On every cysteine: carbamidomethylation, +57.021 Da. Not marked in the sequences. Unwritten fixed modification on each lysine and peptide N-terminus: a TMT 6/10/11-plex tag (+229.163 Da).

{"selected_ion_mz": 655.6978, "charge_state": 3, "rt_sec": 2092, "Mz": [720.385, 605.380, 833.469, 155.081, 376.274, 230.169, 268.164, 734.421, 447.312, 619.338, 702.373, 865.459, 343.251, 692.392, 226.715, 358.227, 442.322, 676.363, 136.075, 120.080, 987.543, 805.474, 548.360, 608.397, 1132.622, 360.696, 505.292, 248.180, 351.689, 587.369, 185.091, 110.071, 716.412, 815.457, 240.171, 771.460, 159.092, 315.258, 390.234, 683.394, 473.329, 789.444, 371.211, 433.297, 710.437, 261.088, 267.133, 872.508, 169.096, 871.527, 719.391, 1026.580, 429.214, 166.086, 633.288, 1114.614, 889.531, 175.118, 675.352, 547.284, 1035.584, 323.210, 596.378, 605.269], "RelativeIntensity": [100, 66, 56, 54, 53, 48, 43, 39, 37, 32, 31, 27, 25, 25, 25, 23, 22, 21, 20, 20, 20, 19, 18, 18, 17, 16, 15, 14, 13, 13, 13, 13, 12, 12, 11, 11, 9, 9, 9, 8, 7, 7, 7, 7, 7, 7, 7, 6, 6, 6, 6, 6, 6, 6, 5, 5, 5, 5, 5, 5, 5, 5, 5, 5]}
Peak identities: 120.080 -> imm(F) | 155.081 -> int(PG) | 230.169 -> tag ion | 261.088 -> int(ME) | 268.164 -> int(IPG) | 358.227 -> b1+ | 376.274 -> y1+ | 447.312 -> y2+ | 505.292 -> b2+ | 548.360 -> y3+ | 587.369 -> y4-H2O+ | 605.380 -> y4+ | 619.338 -> b3+ | 692.392 -> a4+ | 702.373 -> b4-H2O+ | 716.412 -> y5-H2O+ | 720.385 -> b4+ | 734.421 -> y5+ | 805.474 -> a5+ | 815.457 -> b5-H2O+ | 833.469 -> b5+ | 865.459 -> y6+ | 987.543 -> b7+ | 1114.614 -> y9-H2O+ | 1132.622 -> y9+
Match: QFNTIPGLMEGTAK - 0.99
Mods: only the fixed ones; Chemical formula: C82[13C]8H147N19[15N]2O25S; Calculated mass: 1964.0807 Da; Precursor mass error: -4.6 ppm; Share of listed intensity explained: 67%; Bond coverage: 12 of 13; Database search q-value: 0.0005; Observed mass: 1964.072 Da

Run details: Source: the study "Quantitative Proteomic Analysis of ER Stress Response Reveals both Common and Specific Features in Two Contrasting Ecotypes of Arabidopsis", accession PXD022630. Origin (species): Arabidopsis thaliana. Recorded for this sample: material: whole seedlings. The digest was prepared with trypsin. Instrument = Q Exactive; fragmentation = HCD.